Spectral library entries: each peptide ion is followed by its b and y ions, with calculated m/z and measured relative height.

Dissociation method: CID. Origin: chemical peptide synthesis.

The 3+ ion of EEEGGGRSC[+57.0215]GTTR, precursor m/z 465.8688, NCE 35
175.119 (52) y_1;
189.111 (10) y_3++;
217.622 (54) y_4++;
259.092 (40) b_2;
276.167 (58) y_2;
297.637 (36) y_5++;
341.153 (93) y_6++;
358.154 (8) b_7++;
377.214 (48) y_3;
388.135 (192) b_3;
401.670 (76) b_8++;
419.203 (129) y_7++;
434.236 (420) y_4;
445.157 (105) b_4;
447.714 (999) y_8++;
476.225 (413) y_9++;
481.685 (49) b_9++;
502.178 (30) b_5;
504.736 (911) y_10++;
510.196 (53) b_10++;
559.199 (44) b_6;
560.720 (205) b_11++;
569.257 (499) y_11++;
594.266 (130) y_5;
611.244 (34) b_12++;
681.298 (92) y_6

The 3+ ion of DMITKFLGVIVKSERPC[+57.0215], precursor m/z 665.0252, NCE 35
247.075 (80) b_2;
276.101 (56) y_2;
281.126 (2) y_4++;
295.154 (1) b_5++;
360.159 (29) b_3;
388.690 (107) y_6++;
425.231 (7) b_7++;
432.202 (51) y_3;
438.224 (61) y_7++;
461.206 (55) b_4;
494.766 (73) y_8++;
503.276 (20) b_9++;
544.300 (24) y_9++;
559.818 (24) b_10++;
561.245 (98) y_4;
572.811 (98) y_10++;
589.301 (21) b_5;
609.352 (15) b_11++;
629.353 (215) y_11++;
648.277 (863) y_5;
673.399 (2) b_12++;
702.887 (361) y_12++;
716.915 (20) b_13++;
736.370 (39) b_6;
766.935 (402) y_13++;
776.372 (441) y_6;
781.437 (8) b_14++;
817.458 (999) y_14++;
849.454 (41) b_7;
859.487 (140) b_15++;
874.000 (323) y_15++;
875.440 (283) y_7;
906.475 (35) b_8;
939.521 (6) y_16++;
988.524 (103) y_8;
1005.544 (165) b_9;
1087.593 (12) y_9;
1118.628 (104) b_10;
1144.614 (32) y_10;
1217.696 (80) b_11;
1257.698 (17) y_11;
1345.791 (1) b_12;
1404.767 (5) y_12;
1532.862 (1) y_13;
1561.866 (1) b_14

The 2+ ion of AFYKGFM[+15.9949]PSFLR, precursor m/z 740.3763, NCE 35
219.113 (22) b_2;
288.203 (15) y_2;
382.176 (83) b_3;
431.202 (1) b_7++;
435.271 (24) y_3;
485.744 (2) y_8++;
510.271 (46) b_4;
522.303 (12) y_4;
523.244 (5) b_9++;
549.792 (209) y_9++;
567.293 (70) b_5;
596.778 (4) b_10++;
619.356 (384) y_5;
631.324 (519) y_10++;
653.320 (4) b_11++;
704.858 (88) y_11++;
714.361 (99) b_6;
766.392 (142) y_6;
861.396 (126) b_7;
913.460 (147) y_7;
958.449 (4) b_8;
970.482 (999) y_8;
1045.481 (10) b_9;
1098.576 (115) y_9;
1192.550 (14) b_10;
1261.640 (32) y_10;
1305.634 (29) b_11;
1408.708 (1) y_11

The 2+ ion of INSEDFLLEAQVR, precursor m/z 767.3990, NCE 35
228.134 (31) b_2;
274.187 (128) y_2;
315.166 (18) b_3;
358.208 (4) y_6++;
402.246 (313) y_3;
444.209 (62) b_4;
473.283 (707) y_4;
488.285 (4) y_8++;
559.236 (94) b_5;
602.326 (999) y_5;
610.320 (10) y_10++;
653.836 (74) y_11++;
706.304 (139) b_6;
715.410 (782) y_6;
819.388 (281) b_7;
828.494 (395) y_7;
932.472 (255) b_8;
975.562 (220) y_8;
1061.515 (322) b_9;
1090.589 (225) y_9;
1132.552 (131) b_10;
1219.632 (84) y_10;
1260.611 (144) b_11;
1306.664 (308) y_11;
1359.679 (122) b_12;
1420.707 (12) y_12

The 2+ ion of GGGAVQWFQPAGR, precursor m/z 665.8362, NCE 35
232.140 (39) y_2;
243.109 (65) b_4;
303.178 (12) y_3;
338.182 (3) y_6++;
342.177 (116) b_5;
400.230 (999) y_4;
431.222 (5) y_7++;
470.236 (101) b_6;
495.251 (29) y_8++;
528.289 (368) y_5;
544.785 (59) y_9++;
580.304 (13) y_10++;
608.815 (23) y_11++;
637.325 (130) y_12++;
656.315 (228) b_7;
675.357 (436) y_6;
803.383 (236) b_8;
861.437 (515) y_7;
931.442 (662) b_9;
989.495 (450) y_8;
1028.495 (13) b_10;
1088.564 (60) y_9;
1099.532 (72) b_11;
1156.553 (27) b_12;
1159.601 (1) y_10;
1216.622 (1) y_11

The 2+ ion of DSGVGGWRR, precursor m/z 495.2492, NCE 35
175.119 (23) y_1;
203.066 (3) b_2;
260.088 (9) b_3;
287.664 (9) y_4++;
316.175 (11) y_5++;
331.220 (15) y_2;
359.156 (7) b_4;
365.709 (11) y_6++;
394.220 (23) y_7++;
408.193 (2) b_8++;
416.178 (3) b_5;
437.736 (999) y_8++;
473.199 (5) b_6;
517.299 (2) y_3;
574.321 (5) y_4;
631.342 (12) y_5;
659.278 (1) b_7;
730.411 (2) y_6;
787.432 (2) y_7;
815.379 (19) b_8

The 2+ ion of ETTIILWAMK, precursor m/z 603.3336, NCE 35
231.098 (27) b_2;
278.153 (68) y_2;
332.145 (22) b_3;
349.190 (238) y_3;
381.223 (80) y_6++;
437.765 (18) y_7++;
445.229 (61) b_4;
488.288 (48) y_8++;
535.270 (562) y_4;
538.812 (12) y_9++;
558.313 (72) b_5;
648.354 (996) y_5;
671.397 (80) b_6;
761.438 (999) y_6;
857.477 (41) b_7;
874.522 (102) y_7;
928.514 (29) b_8;
975.570 (149) y_8;
1059.554 (41) b_9;
1076.617 (4) y_9

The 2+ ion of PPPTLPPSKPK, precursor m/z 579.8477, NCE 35
195.113 (28) b_2;
244.166 (89) y_2;
292.166 (6) b_3;
327.203 (15) y_6++;
372.261 (11) y_3;
383.745 (16) y_7++;
393.213 (15) b_4;
434.269 (21) y_8++;
458.269 (24) b_9++;
459.293 (16) y_4;
482.795 (230) y_9++;
506.297 (183) b_5;
531.321 (999) y_10++;
556.345 (52) y_5;
603.350 (12) b_6;
653.398 (413) y_6;
700.403 (10) b_7;
766.482 (67) y_7;
787.435 (24) b_8;
867.530 (33) y_8;
915.530 (187) b_9;
964.583 (315) y_9;
1012.583 (26) b_10;
1061.635 (25) y_10

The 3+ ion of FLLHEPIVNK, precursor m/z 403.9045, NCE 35
131.081 (1) y_2++;
147.113 (5) y_1;
180.616 (2) y_3++;
237.158 (1) y_4++;
256.155 (7) b_4++;
261.156 (159) y_2;
261.160 (159) b_2;
285.684 (71) y_5++;
320.676 (78) b_5++;
350.205 (2) y_6++;
360.224 (74) y_3;
369.203 (10) b_6++;
374.244 (3) b_3;
418.735 (70) y_7++;
425.745 (15) b_7++;
473.308 (15) y_4;
475.277 (999) y_8++;
475.279 (999) b_8++;
511.303 (23) b_4;
531.819 (172) y_9++;
532.300 (106) b_9++;
570.361 (92) y_5;
640.345 (35) b_5;
699.404 (42) y_6;
737.398 (7) b_6;
836.462 (2) y_7;
850.482 (4) b_7;
949.547 (2) y_8;
949.551 (2) b_8

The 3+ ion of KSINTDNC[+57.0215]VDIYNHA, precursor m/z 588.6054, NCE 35
171.082 (1) y_3++;
216.134 (15) b_2;
222.134 (11) b_4++;
227.114 (37) y_2;
272.658 (14) b_5++;
309.156 (65) y_5++;
329.218 (15) b_3;
330.172 (8) b_6++;
341.157 (55) y_3;
366.669 (47) y_6++;
387.193 (48) b_7++;
416.203 (100) y_7++;
443.261 (37) b_4;
467.208 (242) b_8++;
496.219 (62) y_8++;
504.220 (493) y_4;
516.743 (450) b_9++;
544.309 (877) b_5;
553.240 (354) y_9++;
574.256 (381) b_10++;
617.304 (209) y_5;
630.798 (263) b_11++;
659.336 (55) b_6;
661.278 (18) y_11++;
712.330 (66) b_12++;
718.299 (19) y_12++;
732.331 (999) y_6;
769.351 (15) b_13++;
773.379 (25) b_7;
774.841 (22) y_13++;
818.357 (63) y_14++;
831.400 (135) y_7;
837.881 (29) b_14++;
933.409 (134) b_8;
991.430 (17) y_8;
1032.478 (59) b_9;
1105.473 (5) y_9;
1147.505 (27) b_10

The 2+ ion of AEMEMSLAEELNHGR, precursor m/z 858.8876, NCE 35
332.127 (47) b_3;
369.199 (115) y_3;
461.170 (75) b_4;
463.228 (28) y_8++;
483.242 (226) y_4;
519.770 (15) y_9++;
563.286 (54) y_10++;
592.211 (56) b_5;
596.326 (344) y_5;
628.806 (126) y_11++;
679.243 (62) b_6;
693.328 (123) y_12++;
725.369 (443) y_6;
743.321 (21) b_13++;
758.848 (552) y_13++;
792.327 (97) b_7;
823.369 (87) y_14++;
854.411 (15) y_7;
863.364 (15) b_8;
925.449 (999) y_8;
992.406 (52) b_9;
1038.533 (353) y_9;
1121.449 (60) b_10;
1125.565 (634) y_10;
1234.533 (53) b_11;
1256.605 (229) y_11;
1348.576 (21) b_12;
1385.648 (51) y_12;
1485.635 (106) b_13;
1516.688 (32) y_13;
1542.656 (46) b_14

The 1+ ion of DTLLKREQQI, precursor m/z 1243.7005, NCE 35
388.219 (1) y_3;
443.250 (6) b_4;
517.262 (1) y_4;
571.345 (2) b_5;
673.363 (31) y_5;
727.446 (26) b_6;
801.458 (23) y_6;
856.489 (36) b_7;
914.542 (22) y_7;
984.547 (31) b_8;
1027.626 (27) y_8;
1112.606 (80) b_9;
1128.674 (999) y_9